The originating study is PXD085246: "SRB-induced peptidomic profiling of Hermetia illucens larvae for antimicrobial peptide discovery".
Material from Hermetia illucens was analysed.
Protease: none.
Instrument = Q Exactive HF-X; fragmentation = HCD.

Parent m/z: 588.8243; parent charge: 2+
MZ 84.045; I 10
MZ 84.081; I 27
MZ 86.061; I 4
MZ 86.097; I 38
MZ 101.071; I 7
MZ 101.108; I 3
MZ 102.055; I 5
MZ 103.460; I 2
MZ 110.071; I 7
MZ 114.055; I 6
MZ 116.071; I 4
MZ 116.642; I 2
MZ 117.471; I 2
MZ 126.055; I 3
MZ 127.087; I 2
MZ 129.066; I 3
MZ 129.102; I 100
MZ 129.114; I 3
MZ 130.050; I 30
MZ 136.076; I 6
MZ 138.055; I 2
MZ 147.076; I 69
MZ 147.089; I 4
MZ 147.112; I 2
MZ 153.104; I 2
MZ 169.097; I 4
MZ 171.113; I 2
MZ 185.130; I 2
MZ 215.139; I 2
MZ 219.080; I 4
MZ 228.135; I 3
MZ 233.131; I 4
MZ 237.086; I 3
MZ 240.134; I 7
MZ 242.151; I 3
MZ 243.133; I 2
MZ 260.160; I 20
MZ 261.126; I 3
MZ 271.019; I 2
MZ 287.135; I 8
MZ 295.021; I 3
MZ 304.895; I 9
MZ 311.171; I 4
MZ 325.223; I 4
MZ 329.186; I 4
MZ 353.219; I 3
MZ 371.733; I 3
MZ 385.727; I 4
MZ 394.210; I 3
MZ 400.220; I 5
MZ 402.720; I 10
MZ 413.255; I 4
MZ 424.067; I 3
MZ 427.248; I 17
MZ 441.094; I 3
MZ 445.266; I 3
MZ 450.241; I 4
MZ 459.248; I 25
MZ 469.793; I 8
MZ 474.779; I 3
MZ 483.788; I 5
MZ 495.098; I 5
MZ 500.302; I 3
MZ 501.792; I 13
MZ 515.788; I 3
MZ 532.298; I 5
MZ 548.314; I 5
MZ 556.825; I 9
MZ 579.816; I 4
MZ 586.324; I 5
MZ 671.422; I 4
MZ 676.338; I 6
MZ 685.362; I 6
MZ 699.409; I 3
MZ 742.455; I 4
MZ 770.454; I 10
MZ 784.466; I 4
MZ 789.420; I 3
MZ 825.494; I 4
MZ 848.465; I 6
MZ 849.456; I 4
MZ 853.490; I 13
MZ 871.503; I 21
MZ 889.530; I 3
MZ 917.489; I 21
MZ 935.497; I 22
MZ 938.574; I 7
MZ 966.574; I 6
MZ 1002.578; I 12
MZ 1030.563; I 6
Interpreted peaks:
ion	m/z
y1	147.08
immonium L/I	86.10
y1-17	130.05
immonium K-17	84.08
b8(2+)	459.25
y8	935.50
b8	917.49
y8-64	871.50
y2	260.16
b8-64	853.49
a9	1002.58
b7	770.45
immonium Q-17	84.05
prec-64(2+)	556.83
immonium Q	101.07
b9	1030.56
y7	848.47
b1	114.06
b9-64	966.57
y9(2+)	532.30
b5	586.32
b8-18(2+)	450.24
a1	86.06
a7	742.46
y7-64	784.47
b3-18	311.17
b7(2+)	385.73
prec-18(2+)	579.82
b3	329.19
a6	671.42
y9-64(2+)	500.30
b6	699.41
immonium R	129.11
y1-18	129.07
b9(2+)	515.79
immonium K	101.11
b2	242.15
y2-17	243.13
Proposed peptide: (ac)-AKSTRLAM(ox)IQ - 0.99
Mods: acetylation on the N-terminus and oxidation on M8; Monoisotopic mass: 1175.6332 Da; Share of listed intensity explained: 56%; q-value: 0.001; Protein's organism: Hermetia illucens; Measured neutral mass: 1175.634 Da